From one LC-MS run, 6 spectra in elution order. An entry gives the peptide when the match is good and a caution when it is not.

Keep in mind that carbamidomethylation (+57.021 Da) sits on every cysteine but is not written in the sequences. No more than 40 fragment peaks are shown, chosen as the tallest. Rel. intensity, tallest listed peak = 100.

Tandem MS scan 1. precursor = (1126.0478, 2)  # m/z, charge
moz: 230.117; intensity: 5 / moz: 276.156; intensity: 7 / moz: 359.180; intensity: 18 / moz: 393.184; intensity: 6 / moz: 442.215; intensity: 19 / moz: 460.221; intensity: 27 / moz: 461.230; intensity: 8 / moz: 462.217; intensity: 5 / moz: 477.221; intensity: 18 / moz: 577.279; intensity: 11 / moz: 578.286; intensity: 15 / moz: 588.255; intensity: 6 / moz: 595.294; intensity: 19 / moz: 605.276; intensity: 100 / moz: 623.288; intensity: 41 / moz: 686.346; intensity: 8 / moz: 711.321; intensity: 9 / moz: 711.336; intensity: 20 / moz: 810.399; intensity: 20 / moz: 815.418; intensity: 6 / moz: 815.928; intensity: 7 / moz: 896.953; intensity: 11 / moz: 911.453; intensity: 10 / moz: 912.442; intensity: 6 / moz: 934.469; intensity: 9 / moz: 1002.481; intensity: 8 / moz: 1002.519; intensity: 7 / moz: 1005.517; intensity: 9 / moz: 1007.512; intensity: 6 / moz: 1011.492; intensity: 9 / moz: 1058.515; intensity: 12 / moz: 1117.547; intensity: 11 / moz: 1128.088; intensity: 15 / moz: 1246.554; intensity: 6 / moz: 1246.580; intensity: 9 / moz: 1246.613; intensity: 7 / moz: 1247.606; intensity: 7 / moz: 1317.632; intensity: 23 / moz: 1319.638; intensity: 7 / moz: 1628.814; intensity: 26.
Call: MVQTYPTLASTFTVGQSYEK - 0.99
Interpreted peaks:
moz: 230.117; intensity: 5; id: n/a / moz: 276.156; intensity: 7; id: y(2) / moz: 359.180; intensity: 18; id: b(3) / moz: 393.184; intensity: 6; id: n/a / moz: 442.215; intensity: 19; id: b(4)-H2O / moz: 460.221; intensity: 27; id: b(4) / moz: 461.230; intensity: 8; id: n/a / moz: 462.217; intensity: 5; id: n/a / moz: 477.221; intensity: 18; id: n/a / moz: 577.279; intensity: 11; id: n/a / moz: 578.286; intensity: 15; id: n/a / moz: 588.255; intensity: 6; id: n/a / moz: 595.294; intensity: 19; id: a(5) / moz: 605.276; intensity: 100; id: b(5)-H2O / moz: 623.288; intensity: 41; id: b(5) / moz: 686.346; intensity: 8; id: n/a / moz: 711.321; intensity: 9; id: n/a / moz: 711.336; intensity: 20; id: y(6) / moz: 810.399; intensity: 20; id: y(7) / moz: 815.418; intensity: 6; id: n/a / moz: 815.928; intensity: 7; id: n/a / moz: 896.953; intensity: 11; id: n/a / moz: 911.453; intensity: 10; id: y(8) / moz: 912.442; intensity: 6; id: n/a / moz: 934.469; intensity: 9; id: b(8) / moz: 1002.481; intensity: 8; id: y(18)-NH3^2 / moz: 1002.519; intensity: 7; id: n/a / moz: 1005.517; intensity: 9; id: b(9) / moz: 1007.512; intensity: 6; id: n/a / moz: 1011.492; intensity: 9; id: n/a / moz: 1058.515; intensity: 12; id: y(9) / moz: 1117.547; intensity: 11; id: prec-NH3^2 / moz: 1128.088; intensity: 15; id: n/a / moz: 1246.554; intensity: 6; id: n/a / moz: 1246.580; intensity: 9; id: y(11) / moz: 1246.613; intensity: 7; id: n/a / moz: 1247.606; intensity: 7; id: n/a / moz: 1317.632; intensity: 23; id: y(12) / moz: 1319.638; intensity: 7; id: n/a / moz: 1628.814; intensity: 26; id: y(15).

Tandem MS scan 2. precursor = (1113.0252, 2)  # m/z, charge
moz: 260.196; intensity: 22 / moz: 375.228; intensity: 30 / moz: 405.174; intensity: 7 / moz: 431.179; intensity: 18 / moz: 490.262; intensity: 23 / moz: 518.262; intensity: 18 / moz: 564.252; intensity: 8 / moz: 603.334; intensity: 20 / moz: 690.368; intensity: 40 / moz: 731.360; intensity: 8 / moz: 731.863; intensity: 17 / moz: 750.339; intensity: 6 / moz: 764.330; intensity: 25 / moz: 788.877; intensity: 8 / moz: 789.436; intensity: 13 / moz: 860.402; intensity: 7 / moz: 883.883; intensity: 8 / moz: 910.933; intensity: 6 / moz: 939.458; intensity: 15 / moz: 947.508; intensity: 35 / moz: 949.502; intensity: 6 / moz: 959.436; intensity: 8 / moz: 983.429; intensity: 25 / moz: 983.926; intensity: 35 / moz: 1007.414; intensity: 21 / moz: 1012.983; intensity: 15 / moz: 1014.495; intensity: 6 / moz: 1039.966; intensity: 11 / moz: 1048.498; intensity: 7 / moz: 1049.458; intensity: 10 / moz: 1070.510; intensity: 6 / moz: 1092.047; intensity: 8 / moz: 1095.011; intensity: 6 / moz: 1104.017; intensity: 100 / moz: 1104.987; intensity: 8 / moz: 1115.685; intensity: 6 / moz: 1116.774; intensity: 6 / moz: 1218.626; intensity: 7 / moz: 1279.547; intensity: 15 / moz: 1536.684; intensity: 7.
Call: EAFGLMDQDRDGSISLDDLK - 0.99
Interpreted peaks:
moz: 260.196; intensity: 22; id: y(2) / moz: 375.228; intensity: 30; id: y(3) / moz: 405.174; intensity: 7; id: b(4) / moz: 431.179; intensity: 18; id: internal SLDD / moz: 490.262; intensity: 23; id: a(5) / moz: 518.262; intensity: 18; id: b(5) / moz: 564.252; intensity: 8; id: n/a / moz: 603.334; intensity: 20; id: y(5) / moz: 690.368; intensity: 40; id: y(6) / moz: 731.360; intensity: 8; id: y(13)^2 / moz: 731.863; intensity: 17; id: n/a / moz: 750.339; intensity: 6; id: n/a / moz: 764.330; intensity: 25; id: b(7) / moz: 788.877; intensity: 8; id: y(14)^2 / moz: 789.436; intensity: 13; id: n/a / moz: 860.402; intensity: 7; id: n/a / moz: 883.883; intensity: 8; id: n/a / moz: 910.933; intensity: 6; id: y(16)^2 / moz: 939.458; intensity: 15; id: y(17)^2 / moz: 947.508; intensity: 35; id: y(9) / moz: 949.502; intensity: 6; id: n/a / moz: 959.436; intensity: 8; id: n/a / moz: 983.429; intensity: 25; id: b(18)^2 / moz: 983.926; intensity: 35; id: b(18)^2+i / moz: 1007.414; intensity: 21; id: b(9) / moz: 1012.983; intensity: 15; id: y(18)^2 / moz: 1014.495; intensity: 6; id: n/a / moz: 1039.966; intensity: 11; id: b(19)^2 / moz: 1048.498; intensity: 7; id: y(19)^2 / moz: 1049.458; intensity: 10; id: n/a / moz: 1070.510; intensity: 6; id: n/a / moz: 1092.047; intensity: 8; id: n/a / moz: 1095.011; intensity: 6; id: n/a / moz: 1104.017; intensity: 100; id: prec-H2O^2 / moz: 1104.987; intensity: 8; id: n/a / moz: 1115.685; intensity: 6; id: n/a / moz: 1116.774; intensity: 6; id: n/a / moz: 1218.626; intensity: 7; id: y(11) / moz: 1279.547; intensity: 15; id: n/a / moz: 1536.684; intensity: 7; id: n/a.

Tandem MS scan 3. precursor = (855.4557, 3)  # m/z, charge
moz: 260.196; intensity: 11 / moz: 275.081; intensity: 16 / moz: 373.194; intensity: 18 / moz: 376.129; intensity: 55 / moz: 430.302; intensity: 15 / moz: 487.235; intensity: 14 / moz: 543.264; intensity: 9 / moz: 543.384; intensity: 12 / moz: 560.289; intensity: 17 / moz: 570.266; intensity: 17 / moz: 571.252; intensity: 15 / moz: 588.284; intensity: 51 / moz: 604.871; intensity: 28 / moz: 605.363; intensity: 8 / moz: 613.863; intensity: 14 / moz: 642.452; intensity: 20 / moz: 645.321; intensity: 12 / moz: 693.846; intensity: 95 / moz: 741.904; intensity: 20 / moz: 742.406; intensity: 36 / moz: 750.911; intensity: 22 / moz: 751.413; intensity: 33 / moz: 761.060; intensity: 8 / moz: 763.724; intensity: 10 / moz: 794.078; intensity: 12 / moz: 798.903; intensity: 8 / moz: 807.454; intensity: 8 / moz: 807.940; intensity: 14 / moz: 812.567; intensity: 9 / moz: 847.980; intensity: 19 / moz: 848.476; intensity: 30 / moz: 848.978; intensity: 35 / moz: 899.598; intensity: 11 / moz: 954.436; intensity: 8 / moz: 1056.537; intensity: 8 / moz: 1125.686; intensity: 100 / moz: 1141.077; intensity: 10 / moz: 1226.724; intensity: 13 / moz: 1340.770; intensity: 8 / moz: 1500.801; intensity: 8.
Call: ALVGLTHELREDFDTALQGTHLK - 0.60
Interpreted peaks:
moz: 260.196; intensity: 11; id: y(2) / moz: 275.081; intensity: 16; id: n/a / moz: 373.194; intensity: 18; id: n/a / moz: 376.129; intensity: 55; id: n/a / moz: 430.302; intensity: 15; id: n/a / moz: 487.235; intensity: 14; id: n/a / moz: 543.264; intensity: 9; id: n/a / moz: 543.384; intensity: 12; id: n/a / moz: 560.289; intensity: 17; id: n/a / moz: 570.266; intensity: 17; id: n/a / moz: 571.252; intensity: 15; id: n/a / moz: 588.284; intensity: 51; id: n/a / moz: 604.871; intensity: 28; id: n/a / moz: 605.363; intensity: 8; id: n/a / moz: 613.863; intensity: 14; id: n/a / moz: 642.452; intensity: 20; id: n/a / moz: 645.321; intensity: 12; id: n/a / moz: 693.846; intensity: 95; id: n/a / moz: 741.904; intensity: 20; id: n/a / moz: 742.406; intensity: 36; id: n/a / moz: 750.911; intensity: 22; id: n/a / moz: 751.413; intensity: 33; id: n/a / moz: 761.060; intensity: 8; id: y(20)^3 / moz: 763.724; intensity: 10; id: n/a / moz: 794.078; intensity: 12; id: y(21)^3 / moz: 798.903; intensity: 8; id: b(14)^2 / moz: 807.454; intensity: 8; id: n/a / moz: 807.940; intensity: 14; id: n/a / moz: 812.567; intensity: 9; id: n/a / moz: 847.980; intensity: 19; id: n/a / moz: 848.476; intensity: 30; id: n/a / moz: 848.978; intensity: 35; id: n/a / moz: 899.598; intensity: 11; id: n/a / moz: 954.436; intensity: 8; id: n/a / moz: 1056.537; intensity: 8; id: n/a / moz: 1125.686; intensity: 100; id: n/a / moz: 1141.077; intensity: 10; id: y(20)^2 / moz: 1226.724; intensity: 13; id: n/a / moz: 1340.770; intensity: 8; id: n/a / moz: 1500.801; intensity: 8; id: n/a.

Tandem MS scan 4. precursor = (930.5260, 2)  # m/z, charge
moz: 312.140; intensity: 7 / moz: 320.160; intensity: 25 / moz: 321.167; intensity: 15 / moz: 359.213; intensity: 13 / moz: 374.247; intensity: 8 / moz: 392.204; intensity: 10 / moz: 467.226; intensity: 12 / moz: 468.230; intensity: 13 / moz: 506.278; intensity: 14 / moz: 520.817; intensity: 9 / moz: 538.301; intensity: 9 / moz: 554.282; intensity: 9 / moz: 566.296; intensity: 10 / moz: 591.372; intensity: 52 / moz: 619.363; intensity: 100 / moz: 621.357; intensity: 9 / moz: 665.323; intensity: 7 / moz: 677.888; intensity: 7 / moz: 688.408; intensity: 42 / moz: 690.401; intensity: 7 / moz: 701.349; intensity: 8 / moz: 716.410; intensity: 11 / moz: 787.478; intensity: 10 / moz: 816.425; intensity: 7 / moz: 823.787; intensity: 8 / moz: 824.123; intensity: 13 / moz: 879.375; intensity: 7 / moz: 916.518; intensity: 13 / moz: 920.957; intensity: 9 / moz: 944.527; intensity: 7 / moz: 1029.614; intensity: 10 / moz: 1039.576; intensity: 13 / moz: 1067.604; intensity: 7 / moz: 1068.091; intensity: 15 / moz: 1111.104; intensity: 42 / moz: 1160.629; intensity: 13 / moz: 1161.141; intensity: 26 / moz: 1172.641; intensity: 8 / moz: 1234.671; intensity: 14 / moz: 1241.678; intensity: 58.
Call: KVMFLPDIEVPMTIVK - 0.99
Interpreted peaks:
moz: 312.140; intensity: 7; id: n/a / moz: 320.160; intensity: 25; id: n/a / moz: 321.167; intensity: 15; id: n/a / moz: 359.213; intensity: 13; id: b(3) / moz: 374.247; intensity: 8; id: n/a / moz: 392.204; intensity: 10; id: internal MFL / moz: 467.226; intensity: 12; id: n/a / moz: 468.230; intensity: 13; id: n/a / moz: 506.278; intensity: 14; id: b(4) / moz: 520.817; intensity: 9; id: n/a / moz: 538.301; intensity: 9; id: n/a / moz: 554.282; intensity: 9; id: internal PDIEV / moz: 566.296; intensity: 10; id: n/a / moz: 591.372; intensity: 52; id: a(5) / moz: 619.363; intensity: 100; id: b(5) / moz: 621.357; intensity: 9; id: n/a / moz: 665.323; intensity: 7; id: n/a / moz: 677.888; intensity: 7; id: y(12)^2 / moz: 688.408; intensity: 42; id: y(6) / moz: 690.401; intensity: 7; id: n/a / moz: 701.349; intensity: 8; id: n/a / moz: 716.410; intensity: 11; id: b(6) / moz: 787.478; intensity: 10; id: y(7) / moz: 816.425; intensity: 7; id: n/a / moz: 823.787; intensity: 8; id: n/a / moz: 824.123; intensity: 13; id: n/a / moz: 879.375; intensity: 7; id: n/a / moz: 916.518; intensity: 13; id: y(8) / moz: 920.957; intensity: 9; id: n/a / moz: 944.527; intensity: 7; id: b(8) / moz: 1029.614; intensity: 10; id: y(9) / moz: 1039.576; intensity: 13; id: n/a / moz: 1067.604; intensity: 7; id: n/a / moz: 1068.091; intensity: 15; id: n/a / moz: 1111.104; intensity: 42; id: n/a / moz: 1160.629; intensity: 13; id: n/a / moz: 1161.141; intensity: 26; id: n/a / moz: 1172.641; intensity: 8; id: b(10) / moz: 1234.671; intensity: 14; id: n/a / moz: 1241.678; intensity: 58; id: y(11).

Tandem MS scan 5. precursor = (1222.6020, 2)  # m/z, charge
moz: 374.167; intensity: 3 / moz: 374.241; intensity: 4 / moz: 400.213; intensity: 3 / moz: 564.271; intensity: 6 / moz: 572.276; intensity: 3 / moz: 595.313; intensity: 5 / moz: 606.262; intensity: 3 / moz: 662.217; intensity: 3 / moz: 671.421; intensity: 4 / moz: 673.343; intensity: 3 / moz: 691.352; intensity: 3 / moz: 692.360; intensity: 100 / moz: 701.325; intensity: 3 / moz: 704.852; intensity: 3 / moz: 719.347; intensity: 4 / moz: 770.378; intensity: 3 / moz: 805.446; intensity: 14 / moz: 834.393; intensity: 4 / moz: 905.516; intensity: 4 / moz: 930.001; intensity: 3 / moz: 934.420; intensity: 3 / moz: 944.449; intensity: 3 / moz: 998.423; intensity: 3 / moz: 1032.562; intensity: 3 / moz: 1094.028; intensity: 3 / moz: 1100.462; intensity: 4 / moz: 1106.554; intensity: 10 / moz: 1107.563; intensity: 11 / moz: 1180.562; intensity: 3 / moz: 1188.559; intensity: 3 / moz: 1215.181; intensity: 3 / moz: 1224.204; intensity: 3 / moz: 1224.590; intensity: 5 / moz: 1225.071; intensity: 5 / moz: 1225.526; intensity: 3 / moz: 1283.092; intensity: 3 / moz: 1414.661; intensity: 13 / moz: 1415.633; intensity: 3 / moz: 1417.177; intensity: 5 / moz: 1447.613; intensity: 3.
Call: TMPFELDYSTNIQVIPPYTSK - 0.90
Interpreted peaks:
moz: 374.167; intensity: 3; id: n/a / moz: 374.241; intensity: 4; id: n/a / moz: 400.213; intensity: 3; id: n/a / moz: 564.271; intensity: 6; id: n/a / moz: 572.276; intensity: 3; id: n/a / moz: 595.313; intensity: 5; id: y(5) / moz: 606.262; intensity: 3; id: b(5) / moz: 662.217; intensity: 3; id: n/a / moz: 671.421; intensity: 4; id: n/a / moz: 673.343; intensity: 3; id: n/a / moz: 691.352; intensity: 3; id: a(6) / moz: 692.360; intensity: 100; id: y(6) / moz: 701.325; intensity: 3; id: b(6)-H2O / moz: 704.852; intensity: 3; id: n/a / moz: 719.347; intensity: 4; id: b(6) / moz: 770.378; intensity: 3; id: n/a / moz: 805.446; intensity: 14; id: y(7) / moz: 834.393; intensity: 4; id: n/a / moz: 905.516; intensity: 4; id: n/a / moz: 930.001; intensity: 3; id: n/a / moz: 934.420; intensity: 3; id: n/a / moz: 944.449; intensity: 3; id: n/a / moz: 998.423; intensity: 3; id: n/a / moz: 1032.562; intensity: 3; id: y(9) / moz: 1094.028; intensity: 3; id: n/a / moz: 1100.462; intensity: 4; id: n/a / moz: 1106.554; intensity: 10; id: y(19)^2 / moz: 1107.563; intensity: 11; id: n/a / moz: 1180.562; intensity: 3; id: n/a / moz: 1188.559; intensity: 3; id: n/a / moz: 1215.181; intensity: 3; id: n/a / moz: 1224.204; intensity: 3; id: n/a / moz: 1224.590; intensity: 5; id: n/a / moz: 1225.071; intensity: 5; id: n/a / moz: 1225.526; intensity: 3; id: n/a / moz: 1283.092; intensity: 3; id: n/a / moz: 1414.661; intensity: 13; id: n/a / moz: 1415.633; intensity: 3; id: n/a / moz: 1417.177; intensity: 5; id: n/a / moz: 1447.613; intensity: 3; id: n/a.

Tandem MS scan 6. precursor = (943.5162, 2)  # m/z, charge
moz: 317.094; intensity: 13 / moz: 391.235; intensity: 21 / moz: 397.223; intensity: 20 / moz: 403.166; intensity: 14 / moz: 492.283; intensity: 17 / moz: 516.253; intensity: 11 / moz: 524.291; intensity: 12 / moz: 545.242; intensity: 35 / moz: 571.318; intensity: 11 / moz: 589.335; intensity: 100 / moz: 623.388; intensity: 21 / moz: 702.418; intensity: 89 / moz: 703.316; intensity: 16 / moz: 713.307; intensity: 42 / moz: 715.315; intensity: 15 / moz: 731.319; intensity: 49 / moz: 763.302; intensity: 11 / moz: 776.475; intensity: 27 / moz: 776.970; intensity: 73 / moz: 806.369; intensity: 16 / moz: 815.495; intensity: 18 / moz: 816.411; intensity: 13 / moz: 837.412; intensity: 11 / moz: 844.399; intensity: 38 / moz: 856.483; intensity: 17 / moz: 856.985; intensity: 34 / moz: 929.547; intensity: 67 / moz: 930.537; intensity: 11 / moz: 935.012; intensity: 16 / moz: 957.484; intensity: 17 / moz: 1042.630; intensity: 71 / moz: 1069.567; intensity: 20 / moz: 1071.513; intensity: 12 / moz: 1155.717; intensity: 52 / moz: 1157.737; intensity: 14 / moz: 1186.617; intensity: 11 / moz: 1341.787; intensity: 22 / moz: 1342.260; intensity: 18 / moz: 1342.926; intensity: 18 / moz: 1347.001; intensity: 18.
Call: SSCPLWLLNILPTPFK - 0.99
Interpreted peaks:
moz: 317.094; intensity: 13; id: b(3)-H2O / moz: 391.235; intensity: 21; id: y(3) / moz: 397.223; intensity: 20; id: internal PLW / moz: 403.166; intensity: 14; id: n/a / moz: 492.283; intensity: 17; id: y(4) / moz: 516.253; intensity: 11; id: n/a / moz: 524.291; intensity: 12; id: n/a / moz: 545.242; intensity: 35; id: b(5) / moz: 571.318; intensity: 11; id: y(5)-H2O / moz: 589.335; intensity: 100; id: y(5) / moz: 623.388; intensity: 21; id: internal PLWLL / moz: 702.418; intensity: 89; id: y(6) / moz: 703.316; intensity: 16; id: n/a / moz: 713.307; intensity: 42; id: b(6)-H2O / moz: 715.315; intensity: 15; id: n/a / moz: 731.319; intensity: 49; id: b(6) / moz: 763.302; intensity: 11; id: n/a / moz: 776.475; intensity: 27; id: y(13)^2 / moz: 776.970; intensity: 73; id: n/a / moz: 806.369; intensity: 16; id: n/a / moz: 815.495; intensity: 18; id: y(7) / moz: 816.411; intensity: 13; id: a(7) / moz: 837.412; intensity: 11; id: n/a / moz: 844.399; intensity: 38; id: b(7) / moz: 856.483; intensity: 17; id: y(14)^2 / moz: 856.985; intensity: 34; id: y(14)^2+i / moz: 929.547; intensity: 67; id: y(8) / moz: 930.537; intensity: 11; id: n/a / moz: 935.012; intensity: 16; id: prec-NH3^2 / moz: 957.484; intensity: 17; id: b(8) / moz: 1042.630; intensity: 71; id: y(9) / moz: 1069.567; intensity: 20; id: n/a / moz: 1071.513; intensity: 12; id: n/a / moz: 1155.717; intensity: 52; id: y(10) / moz: 1157.737; intensity: 14; id: n/a / moz: 1186.617; intensity: 11; id: n/a / moz: 1341.787; intensity: 22; id: y(11) / moz: 1342.260; intensity: 18; id: n/a / moz: 1342.926; intensity: 18; id: n/a / moz: 1347.001; intensity: 18; id: n/a.

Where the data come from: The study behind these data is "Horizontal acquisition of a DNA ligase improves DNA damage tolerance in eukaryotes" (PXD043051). The biological source of the sample is Adineta vaga. Sample details: material: whole animal soluble protein extract. Proteins were subjected to digestion with trypsin. The instrument was timsTOF Pro.